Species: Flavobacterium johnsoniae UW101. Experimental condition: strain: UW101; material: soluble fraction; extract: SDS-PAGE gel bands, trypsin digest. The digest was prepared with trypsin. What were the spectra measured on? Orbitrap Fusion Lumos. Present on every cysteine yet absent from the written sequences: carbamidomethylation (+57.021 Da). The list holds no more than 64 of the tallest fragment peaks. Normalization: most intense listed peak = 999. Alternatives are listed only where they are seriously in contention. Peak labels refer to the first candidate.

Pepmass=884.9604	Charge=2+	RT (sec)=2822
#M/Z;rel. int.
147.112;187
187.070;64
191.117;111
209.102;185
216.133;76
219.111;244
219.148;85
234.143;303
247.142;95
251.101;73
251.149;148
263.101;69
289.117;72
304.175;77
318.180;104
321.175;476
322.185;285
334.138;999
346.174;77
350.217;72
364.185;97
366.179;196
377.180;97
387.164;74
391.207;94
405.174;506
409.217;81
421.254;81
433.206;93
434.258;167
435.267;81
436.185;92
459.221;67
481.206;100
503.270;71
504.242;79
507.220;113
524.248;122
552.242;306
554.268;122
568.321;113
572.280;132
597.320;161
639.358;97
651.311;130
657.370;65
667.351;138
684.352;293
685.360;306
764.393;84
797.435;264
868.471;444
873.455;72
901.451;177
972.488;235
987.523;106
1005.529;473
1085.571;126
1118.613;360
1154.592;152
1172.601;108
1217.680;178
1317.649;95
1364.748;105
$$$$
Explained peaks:
  147.112 y1+
  234.143 y2+
  321.175 y3+
  434.258 y4+
  597.320 y5+
  684.352 y6+
  797.435 y7+
  868.471 y8+
  1005.529 y9+
  503.270 y9++
  1118.613 y10+
  1217.680 y11+
  1364.748 y12+
  187.070 b2+
  334.138 b3+
  405.174 b4+
  552.242 b5+
  651.311 b6+
  764.393 b7+
  901.451 b8+
  972.488 b9+
  1085.571 b10+
  1172.601 b11+
  216.133 y2-H2O+
  987.523 y9-H2O+
  387.164 b4-H2O+
  1154.592 b11-H2O+
  1317.649 b12-H2O+
  377.180 a4+
  524.248 a5+
  873.455 a8+
  191.117 internal FA-CO
  209.102 internal HA
  219.111 internal FA
  219.148 internal FV-CO
  247.142 internal FV
  251.101 internal SY
  251.149 internal LH
  263.101 internal DF
  318.180 internal AFV
  322.185 internal LHA
  346.174 internal LSY-H2O
  350.217 internal VLH
  364.185 internal LSY
  366.179 internal FAF
  409.217 internal HALS
  421.254 internal VLHA
  435.267 internal LHAL
  481.206 internal DFAF
Leading candidate: ADFAFVLHALSYLSSK
Confidence in the match: confident, 99%
Error: -7.5 ppm | Intensity explained: 85% | Bond coverage: 14 of 15 | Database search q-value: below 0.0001 | Source protein: site-specific DNA-methyltransferase (adenine-specific) (Fjoh_4393, A5FBM8) | Protein positions: 333-348 | Protein's organism: Flavobacterium johnsoniae | Observed mass: 1767.906 Da | Order not fixed by the main ion series: A1-D2